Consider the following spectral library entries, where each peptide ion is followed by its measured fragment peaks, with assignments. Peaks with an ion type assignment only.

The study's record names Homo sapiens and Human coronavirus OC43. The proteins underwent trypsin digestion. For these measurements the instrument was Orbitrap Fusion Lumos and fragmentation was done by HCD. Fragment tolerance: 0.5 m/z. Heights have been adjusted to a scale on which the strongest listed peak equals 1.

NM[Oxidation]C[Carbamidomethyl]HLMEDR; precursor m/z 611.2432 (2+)
175.18  1.00 y1
262.25  0.16 b2
290.19  0.20 y2
422.19  0.16 b3
550.23  0.68 y4
551.26  0.20 y4 iso1
559.08  0.36 b4
602.60  0.68 prec-H2O²⁺
663.24  0.43 y5
800.34  0.45 y6
960.54  0.39 y7
P(correct): 99%